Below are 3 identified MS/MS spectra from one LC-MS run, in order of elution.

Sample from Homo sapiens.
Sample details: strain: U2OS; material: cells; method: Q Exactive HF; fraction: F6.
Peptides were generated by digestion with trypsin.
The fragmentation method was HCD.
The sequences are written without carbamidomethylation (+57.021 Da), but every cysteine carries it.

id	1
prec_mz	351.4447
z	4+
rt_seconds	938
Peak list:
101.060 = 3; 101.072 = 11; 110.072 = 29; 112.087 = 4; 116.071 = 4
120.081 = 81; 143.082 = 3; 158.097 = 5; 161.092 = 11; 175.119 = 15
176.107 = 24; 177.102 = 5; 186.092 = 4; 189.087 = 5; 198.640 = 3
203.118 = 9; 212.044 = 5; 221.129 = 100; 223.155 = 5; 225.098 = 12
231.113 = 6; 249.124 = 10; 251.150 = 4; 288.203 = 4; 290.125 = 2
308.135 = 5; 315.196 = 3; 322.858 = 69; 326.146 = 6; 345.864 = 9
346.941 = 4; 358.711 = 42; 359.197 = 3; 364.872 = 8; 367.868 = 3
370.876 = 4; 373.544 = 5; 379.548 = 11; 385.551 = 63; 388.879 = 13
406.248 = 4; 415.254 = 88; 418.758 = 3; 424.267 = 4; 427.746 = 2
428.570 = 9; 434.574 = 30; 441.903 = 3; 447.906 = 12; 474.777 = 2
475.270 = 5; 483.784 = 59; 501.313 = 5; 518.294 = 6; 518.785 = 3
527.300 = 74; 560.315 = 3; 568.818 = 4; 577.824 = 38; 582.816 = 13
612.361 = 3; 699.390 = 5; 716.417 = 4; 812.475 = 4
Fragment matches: 175.119 y(1); 315.196 y(5) 2+; 716.417 y(6); 358.711 y(6) 2+; 415.254 y(7) 2+; 483.784 y(8) 2+; 322.858 y(8) 3+; 527.300 y(9) 2+; 577.824 y(10) 2+; 385.551 y(10) 3+; 434.574 y(11) 3+; 249.124 b(2); 612.361 y(5)-NH3; 699.390 y(6)-NH3; 812.475 y(7)-NH3; 406.248 y(7)-H2O 2+; 474.777 y(8)-H2O 2+; 475.270 y(8)-NH3 2+; 518.294 y(9)-H2O 2+; 518.785 y(9)-NH3 2+; 568.818 y(10)-H2O 2+; 231.113 b(2)-H2O; 221.129 a(2); 346.941 precursor-H2O 4+; 161.092 internal-TS-CO; 189.087 internal-TS; 223.155 internal-HL-CO; 225.098 internal-SH; 251.150 internal-HL; 308.135 internal-TSH-H2O; 326.146 internal-TSH; 101.072 imm Q; 110.072 imm H; 112.087 imm R-NH3; 120.081 imm F
Sequence: TFTSHLSQGLRR (almost certain)
Precursor mass error: +1.4 ppm | Share of listed intensity explained: 82% | Species: Homo sapiens

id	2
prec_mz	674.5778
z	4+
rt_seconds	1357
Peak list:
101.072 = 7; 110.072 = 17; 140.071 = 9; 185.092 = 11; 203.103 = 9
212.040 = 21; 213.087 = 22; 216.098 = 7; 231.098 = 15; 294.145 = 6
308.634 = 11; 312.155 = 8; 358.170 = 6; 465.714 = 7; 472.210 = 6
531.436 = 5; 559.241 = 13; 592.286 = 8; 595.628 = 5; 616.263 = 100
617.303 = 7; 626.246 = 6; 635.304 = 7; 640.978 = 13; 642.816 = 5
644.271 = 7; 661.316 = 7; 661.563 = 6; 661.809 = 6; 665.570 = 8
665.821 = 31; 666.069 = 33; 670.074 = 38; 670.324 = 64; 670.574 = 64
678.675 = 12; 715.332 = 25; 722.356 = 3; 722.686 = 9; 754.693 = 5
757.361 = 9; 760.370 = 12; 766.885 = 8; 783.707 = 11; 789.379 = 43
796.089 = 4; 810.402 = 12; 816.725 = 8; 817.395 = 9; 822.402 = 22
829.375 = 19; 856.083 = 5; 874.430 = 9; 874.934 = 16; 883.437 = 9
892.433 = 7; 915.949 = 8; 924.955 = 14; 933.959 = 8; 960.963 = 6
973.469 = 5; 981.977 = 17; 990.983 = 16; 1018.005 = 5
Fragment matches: 472.210 y(3); 559.241 y(4); 616.263 y(5); 308.634 y(5) 2+; 715.332 y(6); 358.170 y(6) 2+; 829.375 y(7); 465.714 y(8) 2+; 757.361 y(14) 2+; 892.433 y(16) 2+; 960.963 y(17) 2+; 640.978 y(17) 3+; 678.675 y(18) 3+; 722.356 y(19) 3+; 760.370 y(20) 3+; 789.379 y(21) 3+; 592.286 y(21) 4+; 822.402 y(22) 3+; 856.083 y(23) 3+; 231.098 b(2); 883.437 b(16) 2+; 933.959 b(17) 2+; 990.983 b(18) 2+; 213.087 b(2)-H2O; 312.155 b(3)-H2O; 644.271 b(6)-H2O; 766.885 b(14)-H2O 2+; 810.402 b(15)-H2O 2+; 874.430 b(16)-H2O 2+; 924.955 b(17)-H2O 2+; 981.977 b(18)-H2O 2+; 203.103 a(2); 670.074 precursor-H2O 4+; 670.324 precursor-NH3 4+; 185.092 internal-PS; 216.098 internal-SQ; 101.072 imm Q; 110.072 imm H; 670.574 precursor-NH3 4+ isotope; 874.934 b(16)-H2O 2+ isotope
Sequence: ETVSNMIHNRPSLASQTNVGSHCR (almost certain)
Precursor mass error: +3.9 ppm | Share of listed intensity explained: 76% | Species: Homo sapiens

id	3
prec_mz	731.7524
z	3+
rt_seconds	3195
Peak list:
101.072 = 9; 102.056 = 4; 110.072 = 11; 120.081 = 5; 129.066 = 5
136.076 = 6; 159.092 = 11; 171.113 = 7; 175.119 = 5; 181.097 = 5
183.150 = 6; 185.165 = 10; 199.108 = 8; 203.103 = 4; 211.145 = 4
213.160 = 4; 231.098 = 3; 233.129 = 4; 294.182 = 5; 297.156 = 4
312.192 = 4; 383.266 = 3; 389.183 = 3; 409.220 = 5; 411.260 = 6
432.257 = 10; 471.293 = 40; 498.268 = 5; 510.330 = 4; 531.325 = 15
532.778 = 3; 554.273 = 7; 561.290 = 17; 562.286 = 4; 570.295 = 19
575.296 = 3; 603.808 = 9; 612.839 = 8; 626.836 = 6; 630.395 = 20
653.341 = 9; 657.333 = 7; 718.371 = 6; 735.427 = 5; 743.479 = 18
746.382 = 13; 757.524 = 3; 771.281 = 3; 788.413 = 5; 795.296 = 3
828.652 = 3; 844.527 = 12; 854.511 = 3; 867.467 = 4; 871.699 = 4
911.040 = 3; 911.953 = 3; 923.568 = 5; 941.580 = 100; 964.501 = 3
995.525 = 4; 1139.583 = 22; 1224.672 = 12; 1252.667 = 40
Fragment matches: 175.119 y(1); 432.257 y(4); 531.325 y(5); 630.395 y(6); 743.479 y(7); 844.527 y(8); 941.580 y(9); 471.293 y(9) 2+; 911.040 y(17) 2+; 657.333 b(6); 867.467 b(8); 995.525 b(9); 498.268 b(9) 2+; 1139.583 b(11); 570.295 b(11) 2+; 1252.667 b(12); 626.836 b(12) 2+; 923.568 y(9)-H2O; 532.778 b(10)-H2O 2+; 561.290 b(11)-H2O 2+; 1224.672 a(12); 171.113 internal-GI; 181.097 internal-PT-H2O; 183.150 internal-PL-CO; 185.165 internal-LV-CO; 199.108 internal-PT; 211.145 internal-PL; 213.160 internal-LV; 294.182 internal-IPT-H2O; 312.192 internal-IPT; 411.260 internal-PTLV; 510.330 internal-PTLVV; 101.072 imm Q
Sequence: N(+0.98)GSLQRPLQSGIPTLVVGSLR (almost certain)
Precursor mass error: +3.5 ppm | Share of listed intensity explained: 73% | Species: Homo sapiens